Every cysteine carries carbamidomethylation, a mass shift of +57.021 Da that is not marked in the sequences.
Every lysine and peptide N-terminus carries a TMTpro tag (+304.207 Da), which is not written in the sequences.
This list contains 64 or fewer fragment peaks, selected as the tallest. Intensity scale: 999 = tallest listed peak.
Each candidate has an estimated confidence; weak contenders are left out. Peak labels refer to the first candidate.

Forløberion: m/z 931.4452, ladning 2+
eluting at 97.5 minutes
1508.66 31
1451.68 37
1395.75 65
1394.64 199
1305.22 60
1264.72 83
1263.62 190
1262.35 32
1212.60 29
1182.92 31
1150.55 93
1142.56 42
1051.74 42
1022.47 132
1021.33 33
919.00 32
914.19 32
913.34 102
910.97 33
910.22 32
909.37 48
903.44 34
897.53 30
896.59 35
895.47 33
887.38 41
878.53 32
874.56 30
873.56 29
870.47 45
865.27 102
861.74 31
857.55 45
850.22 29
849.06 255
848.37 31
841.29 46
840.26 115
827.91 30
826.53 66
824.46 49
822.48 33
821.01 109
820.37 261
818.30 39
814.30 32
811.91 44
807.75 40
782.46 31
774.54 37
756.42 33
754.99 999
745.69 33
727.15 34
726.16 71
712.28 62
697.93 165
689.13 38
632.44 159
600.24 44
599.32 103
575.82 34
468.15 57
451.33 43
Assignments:
468.15 → y5+
599.32 → y6+
712.28 → y7+
840.26 → y8+
909.37 → b5+
1022.47 → b6+
1150.55 → b7+
1263.62 → b8+
1394.64 → b9+
1451.68 → b10+
1508.66 → b11+
600.24 → y6+ isotope
841.29 → y8+ isotope
910.22 → b5+ isotope
1264.72 → b8+ isotope
1395.75 → b9+ isotope
Candidate peptides:
#1 VTDECIQIMGGMGF (99%)
Formula: C73[13C]7H129N17[15N]2O25S3; Matched intensity: 27%; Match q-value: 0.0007; Protein: Very long-chain specific acyl-CoA dehydrogenase, mitochondrial (ACADVL, P49748); Protein positions: 429-442; Neutral mass: 1860.876 Da

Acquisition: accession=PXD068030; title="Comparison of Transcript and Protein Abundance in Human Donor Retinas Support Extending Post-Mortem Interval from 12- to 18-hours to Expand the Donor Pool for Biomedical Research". Source organism: Homo sapiens. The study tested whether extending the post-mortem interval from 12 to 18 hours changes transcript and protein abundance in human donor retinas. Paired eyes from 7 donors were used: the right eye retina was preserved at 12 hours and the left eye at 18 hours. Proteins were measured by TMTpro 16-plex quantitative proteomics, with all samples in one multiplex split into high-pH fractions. Sample details: material: retina (macular punch inferior to fovea); mixed in multiplex: post-mortem interval 12 h and 18 h, 7 donors; fraction: high pH fraction 24% acetonitrile. The peptides come from proteins digested with trypsin. Peptides were fragmented with CID and the spectra were recorded on Orbitrap Eclipse. The fragment scans are low resolution (about ±0.5 m/z).